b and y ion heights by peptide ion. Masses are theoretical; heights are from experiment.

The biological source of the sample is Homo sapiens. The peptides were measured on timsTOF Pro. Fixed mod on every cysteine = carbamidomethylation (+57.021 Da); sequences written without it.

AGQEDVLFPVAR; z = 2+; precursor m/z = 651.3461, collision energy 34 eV
442.277 414 y4
501.194 226 b5
589.346 226 y5
600.262 382 b6
702.430 999 y6
801.498 199 y7
860.415 297 b8
916.525 355 y8
1045.568 343 y9

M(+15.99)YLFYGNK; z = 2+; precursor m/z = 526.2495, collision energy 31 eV
311.106 577 b2
318.177 976 y3
424.190 999 b3
481.241 194 y4
571.258 417 b4
628.309 200 y5
741.393 377 y6
904.456 188 y7
905.386 245 b7

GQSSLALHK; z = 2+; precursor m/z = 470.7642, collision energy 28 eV
284.172 607 y2
397.256 562 y3
468.293 592 y4
581.377 317 y5
657.357 279 b7
668.409 844 y6
755.441 999 y7

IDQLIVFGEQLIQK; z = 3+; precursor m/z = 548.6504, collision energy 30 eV
357.177 773 b3
388.255 99 y3
470.261 999 b4
501.340 320 y4
583.345 320 b5
629.398 405 y5
682.413 429 b6
758.441 382 y6
815.462 495 y7
962.531 198 y8
1061.599 400 y9

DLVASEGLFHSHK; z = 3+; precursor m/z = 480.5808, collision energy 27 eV
284.172 999 y2
508.263 563 y4
521.259 386 y9++
556.778 746 y10++
606.312 525 y11++
655.331 898 y5
768.415 702 y6
825.437 417 y7
954.479 683 y8
1041.511 436 y9
1112.548 259 y10

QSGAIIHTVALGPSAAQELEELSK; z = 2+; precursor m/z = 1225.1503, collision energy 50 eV
273.119 405 b3
344.156 481 b4
347.229 429 y3
457.241 42 b5
476.271 999 y4
570.325 481 b6
605.314 405 y5
707.383 627 b7
718.398 579 y6
808.431 504 b8
847.441 669 y7
907.500 575 b9
975.499 278 y8
978.537 613 b10
1046.536 250 y9
1091.621 778 b11
1117.573 410 y10
1148.642 862 b12
1301.658 259 y12
1332.727 330 b14
1358.680 698 y13
1403.764 226 b15
1471.764 221 y14
1474.801 212 b16
1542.801 335 y15
1602.860 221 b17
1641.869 42 y16

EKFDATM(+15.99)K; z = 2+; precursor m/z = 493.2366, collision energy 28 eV
395.196 999 y3
405.213 818 b3
466.233 828 y4
581.260 742 y5
728.328 780 y6
856.423 571 y7

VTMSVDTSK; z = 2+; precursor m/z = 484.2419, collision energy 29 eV
234.145 144 y2
335.193 255 y3
450.219 466 y4
518.264 65 b5
549.288 289 y5
636.320 827 y6
767.360 999 y7
821.371 82 b8
868.408 696 y8

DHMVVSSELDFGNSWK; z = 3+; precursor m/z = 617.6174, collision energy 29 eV
369.682 394 y6++
384.134 188 b3
420.224 233 y3
483.202 291 b4
483.738 508 y8++
534.267 149 y4
582.270 236 b5
591.289 850 y5
669.302 595 b6
738.357 854 y6
756.334 175 b7
853.384 999 y7
885.377 410 b8
966.468 230 y8
998.461 152 b9
1095.510 230 y9
1113.488 103 b10

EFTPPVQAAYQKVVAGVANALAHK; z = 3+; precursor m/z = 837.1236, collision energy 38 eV
277.118 704 b2
284.172 999 y2
355.209 596 y3
378.166 532 b3
412.243 704 y8++
468.293 365 y4
653.373 64 y6
703.417 647 y14++
724.410 384 y7
823.478 371 y8
855.986 333 y17++
880.500 557 y9
951.537 819 y10
1018.076 692 y20++
1050.605 596 y11
1066.602 672 y21++
1113.599 64 b22++
1117.126 628 y22++
1149.674 256 y12

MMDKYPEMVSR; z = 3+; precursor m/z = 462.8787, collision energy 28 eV
262.151 366 y2
359.681 731 y6++
361.219 506 y3
492.260 536 y4
505.260 272 y8++
621.302 293 y5
669.273 145 b5
718.355 999 y6
881.419 493 y7
1009.514 162 y8
1124.541 251 y9

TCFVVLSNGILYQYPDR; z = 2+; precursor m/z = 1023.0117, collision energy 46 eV
409.154 507 b3
508.222 999 b4
607.291 404 b5
720.375 864 b6
841.384 389 y6
954.468 500 y7
1325.648 349 y11

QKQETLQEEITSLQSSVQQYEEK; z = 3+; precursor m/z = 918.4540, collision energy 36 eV
405.198 593 y3
428.730 401 b7++
514.262 460 b4
549.259 593 y9++
557.772 513 b9++
568.261 518 y4
613.288 646 y10++
664.838 406 b11++
696.320 491 y5
708.354 406 b12++
764.896 502 b13++
824.378 465 y6
828.926 497 b14++
872.442 732 b15++
923.447 320 y7
965.492 369 b17++
985.495 523 b8
1010.479 278 y8
1029.521 470 b18++
1093.550 374 b19++
1097.511 283 y9
1114.537 219 b9
1120.550 48 y19++
1175.082 999 b20++
1225.570 320 y10
1227.622 427 b10
1239.603 305 b21++
1249.101 331 y21++
1338.654 363 y11